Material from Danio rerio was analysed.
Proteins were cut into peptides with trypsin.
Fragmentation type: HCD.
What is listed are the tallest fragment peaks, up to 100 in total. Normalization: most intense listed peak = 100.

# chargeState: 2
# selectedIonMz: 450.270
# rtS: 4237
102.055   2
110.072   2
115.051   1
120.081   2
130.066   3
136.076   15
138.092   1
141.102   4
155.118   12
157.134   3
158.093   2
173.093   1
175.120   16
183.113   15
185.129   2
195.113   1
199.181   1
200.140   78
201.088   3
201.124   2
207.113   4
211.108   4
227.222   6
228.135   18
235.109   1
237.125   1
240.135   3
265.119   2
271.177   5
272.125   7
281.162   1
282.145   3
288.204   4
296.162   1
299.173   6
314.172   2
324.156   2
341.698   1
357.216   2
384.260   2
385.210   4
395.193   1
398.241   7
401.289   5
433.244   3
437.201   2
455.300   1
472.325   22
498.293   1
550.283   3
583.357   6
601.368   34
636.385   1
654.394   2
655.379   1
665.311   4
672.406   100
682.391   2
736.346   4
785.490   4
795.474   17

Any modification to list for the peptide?
No, nothing to report.

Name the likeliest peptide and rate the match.
1. NLAEALLR (99%)

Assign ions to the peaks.
imm. E 102.055, internal-LA-CO 157.134, y1-NH3 158.093, internal-AE-CO 173.093, y1 175.120, internal-LA 185.129, a2 200.140, internal-AE 201.088, b2-NH3 211.108, b2 228.135, a3 271.177, internal-AEA 272.125, b3-H2O 281.162, b3-NH3 282.145, y2 288.204, internal-LAE-H2O 296.162, b3 299.173, internal-LAE 314.172, y3-NH3 384.260, internal-LAEA 385.210, y3 401.289, y4-NH3 455.300, y4 472.325, y5-H2O 583.357, y5 601.368, y6-H2O 654.394, y6-NH3 655.379, y6 672.406, y7 785.490

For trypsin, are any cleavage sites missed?
None were missed.

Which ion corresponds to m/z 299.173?
m/z 299.173, ion b3, the first 3 residues (NLA), charge 1+.

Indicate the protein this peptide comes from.
ATP-dependent zinc metalloprotease YME1L1 (yme1l1b, A0A0R4IJC7), residues 687 to 694.